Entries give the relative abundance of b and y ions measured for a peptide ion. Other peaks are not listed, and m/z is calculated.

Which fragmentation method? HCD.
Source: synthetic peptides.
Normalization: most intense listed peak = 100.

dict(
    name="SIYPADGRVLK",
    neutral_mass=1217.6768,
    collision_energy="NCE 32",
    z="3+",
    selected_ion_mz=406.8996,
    mz_array=[147.113,201.123,260.197,286.698,344.211,359.265,379.730,428.256,509.788,515.366,572.388,687.415,758.452,855.505],
    intensity_array=[11,18,2,6,1,1,6,100,10,1,25,28,44,12],
    assignment=["y1","b2","y2","y5^2+","y6^2+","y3","y7^2+","y8^2+","y9^2+","y4","y5","y6","y7","y8"]
)

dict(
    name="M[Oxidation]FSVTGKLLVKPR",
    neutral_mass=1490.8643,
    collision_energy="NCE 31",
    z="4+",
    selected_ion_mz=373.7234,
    mz_array=[136.589,175.119,250.171,272.172,285.204,295.111,304.211,306.713,337.894,363.255,370.917,382.143,400.267,427.303,455.813,499.335,506.337,555.872,599.388,612.419,725.503,1011.667],
    intensity_array=[5,50,3,100,2,6,5,6,7,11,3,2,36,6,27,33,43,5,8,34,22,3],
    assignment=["y2^2+","y1","y4^2+","y2","y7^3+","b2","y8^3+","y5^2+","y9^3+","y6^2+","y10^3+","b3","y3","y7^2+","y8^2+","y4","y9^2+","y10^2+","y11^2+","y5","y6","y9"]
)

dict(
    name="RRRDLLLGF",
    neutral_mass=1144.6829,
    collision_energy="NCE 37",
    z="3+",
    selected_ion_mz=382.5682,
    mz_array=[157.108,166.086,223.108,235.159,292.672,313.210,349.214,405.756,462.299,469.311,490.809],
    intensity_array=[2,100,25,17,28,9,44,26,6,3,6],
    assignment=["b2^2+","y1","y2","b3^2+","b4^2+","b2","b5^2+","b6^2+","b7^2+","b3","b8^2+"]
)

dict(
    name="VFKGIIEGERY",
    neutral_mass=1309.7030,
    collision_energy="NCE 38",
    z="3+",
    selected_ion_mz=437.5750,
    mz_array=[182.081,247.144,262.627,338.182,375.239,432.261,467.225,524.246,532.790,545.345,653.289,658.429,766.373,879.457,936.479,1064.573],
    intensity_array=[8,6,1,22,5,28,7,100,7,23,81,4,25,6,41,1],
    assignment=["y1","b2","y4^2+","y2","b3","b4","y3","y4","y9^2+","b5","y5","b6","y6","y7","y8","y9"]
)

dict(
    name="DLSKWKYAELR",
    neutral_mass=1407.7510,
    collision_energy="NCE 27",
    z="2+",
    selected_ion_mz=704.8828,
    mz_array=[175.119,229.118,288.203,316.150,417.246,444.245,483.264,488.283,547.311,590.827,630.325,647.369,651.346,758.420,779.441,921.483,965.520,992.520,1093.615,1121.563,1180.647,1234.647],
    intensity_array=[21,16,75,13,7,18,6,16,33,83,26,73,60,10,75,5,100,3,9,23,11,4],
    assignment=["y1","b2","y2","b3","y3","b4","y7^2+","y4","y8^2+","y9^2+","b5","y10^2+","y5","b6","y6","b7","y7","b8","y8","b9","y9","b10"]
)

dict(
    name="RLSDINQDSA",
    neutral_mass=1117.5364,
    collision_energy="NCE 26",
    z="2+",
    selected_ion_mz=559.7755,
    mz_array=[177.087,270.192,292.114,293.171,350.193,357.224,414.222,420.173,471.736,472.251,515.252,534.215,585.336,647.299,699.378,827.437,942.464,1029.496],
    intensity_array=[57,9,13,5,16,8,20,8,30,54,35,10,100,1,78,59,84,5],
    assignment=["y2","b2","y3","b5^2+","b6^2+","b3","b7^2+","y4","b8^2+","b4","b9^2+","y5","b5","y6","b6","b7","b8","b9"]
)

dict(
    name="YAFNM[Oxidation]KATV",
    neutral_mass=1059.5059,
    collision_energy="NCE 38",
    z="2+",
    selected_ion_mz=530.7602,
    mz_array=[118.086,219.134,235.108,290.171,340.176,382.176,386.178,413.710,418.266,449.229,496.219,565.301,643.254,679.344,826.413,842.387,897.450],
    intensity_array=[33,43,100,2,2,5,2,4,47,1,3,19,3,36,10,3,6],
    assignment=["y1","y2","b2","y3","y6^2+","b3","b6^2+","y7^2+","y4","y8^2+","b4","y5","b5","y6","y7","b7","y8"]
)

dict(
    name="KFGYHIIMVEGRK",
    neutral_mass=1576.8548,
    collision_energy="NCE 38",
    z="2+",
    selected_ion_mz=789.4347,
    mz_array=[147.113,276.171,333.192,360.235,489.278,496.255,541.811,588.346,633.314,719.387,725.387,746.398,832.471,945.555,1082.614,1245.677,1302.699],
    intensity_array=[10,5,7,37,6,7,9,12,22,42,20,13,100,65,36,9,12],
    assignment=["y1","b2","b3","y3","y4","b4","y9^2+","y5","b5","y6","y12^2+","b6","y7","y8","y9","y10","y11"]
)

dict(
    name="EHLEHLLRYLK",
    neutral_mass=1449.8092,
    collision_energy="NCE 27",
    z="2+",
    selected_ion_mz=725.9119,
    mz_array=[147.113,260.197,267.109,380.193,423.260,509.235,514.785,579.361,592.861,596.317,646.294,652.859,661.391,692.445,759.378,805.529,872.462,942.588,1028.564,1071.631,1184.715,1191.627,1304.711],
    intensity_array=[35,13,73,42,16,34,20,27,33,60,19,100,71,36,27,30,8,60,11,53,57,9,15],
    assignment=["y1","y2","b2","b3","y3","b4","b8^2+","y4","y9^2+","b9^2+","b5","b10^2+","y10^2+","y5","b6","y6","b7","y7","b8","y8","y9","b9","b10"]
)

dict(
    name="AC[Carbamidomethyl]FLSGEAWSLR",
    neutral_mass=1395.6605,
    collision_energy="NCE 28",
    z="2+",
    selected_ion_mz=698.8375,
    mz_array=[175.119,232.075,288.203,375.235,379.143,453.227,492.228,561.314,579.260,583.304,632.352,663.319,761.394,818.416,905.448,1018.532,1165.600],
    intensity_array=[8,55,8,12,46,2,7,11,2,4,18,2,9,42,100,42,46],
    assignment=["y1","b2","y2","y3","b3","y8^2+","b4","y4","b5","y10^2+","y5","y11^2+","y6","y7","y8","y9","y10"]
)

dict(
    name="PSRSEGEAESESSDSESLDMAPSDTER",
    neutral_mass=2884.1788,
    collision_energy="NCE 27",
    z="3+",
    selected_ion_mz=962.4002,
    mz_array=[175.119,341.193,352.664,388.183,405.209,428.225,472.209,515.725,520.236,557.268,580.247,607.268,614.289,623.763,704.321,724.792,743.332,768.308,775.358,814.369,832.830,876.346,906.399,932.888,943.412,990.401,1021.425,1030.444,1055.921,1091.440,1134.510,1159.486,1221.542,1246.518,1333.550,1350.584,1437.616,1448.577,1552.643,1664.652],
    intensity_array=[4,2,10,1,7,1,2,3,2,4,4,4,2,4,100,14,7,7,40,6,14,15,26,4,12,33,46,6,6,9,11,10,19,5,3,4,3,6,3,2],
    assignment=["y1","b3","y6^2+","y7^2+","y3","b4","b9^2+","b10^2+","y4","b5","b11^2+","y5","b6","b12^2+","y6","b14^2+","b7","b15^2+","y7","b8","b16^2+","b17^2+","y8","b18^2+","b9","b19^2+","y9","b10","b20^2+","b21^2+","y10","b11","y11","b12","b13","y12","y13","b14","y14","b16"]
)

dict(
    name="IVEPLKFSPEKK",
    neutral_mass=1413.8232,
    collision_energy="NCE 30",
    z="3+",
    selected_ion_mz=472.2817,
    mz_array=[147.113,213.160,275.208,501.303,537.321,601.843,651.377,735.404],
    intensity_array=[100,48,33,32,97,43,65,24],
    assignment=["y1","b2","y2","y4","y9^2+","y10^2+","y11^2+","y6"]
)

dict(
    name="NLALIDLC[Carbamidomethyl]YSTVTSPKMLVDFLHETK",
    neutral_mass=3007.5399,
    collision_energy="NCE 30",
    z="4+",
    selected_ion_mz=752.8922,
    mz_array=[147.113,228.134,248.160,299.171,412.255,514.262,525.340,627.346,640.366,645.008,699.363,729.395,772.911,774.414,790.401,823.435,866.438,872.969,889.441,913.481,923.493,967.009,988.510,1048.540,1128.556,1185.098,1242.611,1299.153,1457.782],
    intensity_array=[16,100,5,77,24,13,5,4,6,3,4,10,12,17,5,31,12,24,12,4,29,61,12,71,60,22,56,6,10],
    assignment=["y1","b2","y2","b3","b4","y4","b5","y5","b6","y17^3+","y18^3+","y12^2+","y13^2+","y6","y20^3+","y14^2+","y22^3+","y15^2+","y7","b8","y16^2+","y17^2+","y8","y18^2+","y19^2+","y20^2+","y21^2+","y22^2+","y12"]
)